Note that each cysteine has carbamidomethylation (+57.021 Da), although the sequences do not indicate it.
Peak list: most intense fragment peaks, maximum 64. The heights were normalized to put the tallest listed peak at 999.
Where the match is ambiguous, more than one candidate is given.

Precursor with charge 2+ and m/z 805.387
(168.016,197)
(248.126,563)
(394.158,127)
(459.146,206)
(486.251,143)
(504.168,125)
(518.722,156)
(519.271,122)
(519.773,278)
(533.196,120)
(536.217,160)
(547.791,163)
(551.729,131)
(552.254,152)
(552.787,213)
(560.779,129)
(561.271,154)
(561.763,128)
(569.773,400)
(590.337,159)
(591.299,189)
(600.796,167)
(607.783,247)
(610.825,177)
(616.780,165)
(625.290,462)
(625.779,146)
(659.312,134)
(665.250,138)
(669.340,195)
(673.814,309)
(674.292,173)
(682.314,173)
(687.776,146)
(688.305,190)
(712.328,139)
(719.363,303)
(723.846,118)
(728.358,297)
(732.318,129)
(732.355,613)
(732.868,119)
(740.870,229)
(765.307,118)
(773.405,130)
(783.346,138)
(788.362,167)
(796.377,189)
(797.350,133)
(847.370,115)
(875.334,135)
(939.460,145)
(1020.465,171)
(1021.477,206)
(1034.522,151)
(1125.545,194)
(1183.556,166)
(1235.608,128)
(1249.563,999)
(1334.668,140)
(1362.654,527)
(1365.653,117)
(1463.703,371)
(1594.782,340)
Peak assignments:
248.13: y2 +TQ
719.36: y6
486.25: b4
728.36: b6 +NQ
1020.47: b8 +YE
1249.56: b10 +TQ
625.29: b10++
1362.65: b11 +I
1463.70: b12 +T
732.36: b12++
552.25: b9-H2O++
616.78: b10-NH3++
723.85: b12-NH3++
1334.67: a11
796.38: prec-H2O++
394.16: internal-YET
1021.48: b8 13C
Proposed peptide: KDIENQYETQITQ (firm)
Molecular formula: C68H108N18O27 | Cleavages seen: 7 of 12 | Protein: Keratin, type I cytoskeletal 9 (KRT9, P35527) | Taxon: Homo sapiens | Neutral mass: 1608.759 Da | Peptide ends: one end was not made by the enzyme

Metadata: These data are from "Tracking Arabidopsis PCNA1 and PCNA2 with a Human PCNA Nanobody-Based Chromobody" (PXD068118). Taxonomy: Arabidopsis thaliana. Sample conditions: material: flower buds; treatment: pull-down with RFP-Trap; extract: formaldehyde cross-linked RFP-Trap immunoprecipitate. Enzyme used for proteolysis: trypsin. MS instrument: timsTOF Pro 2.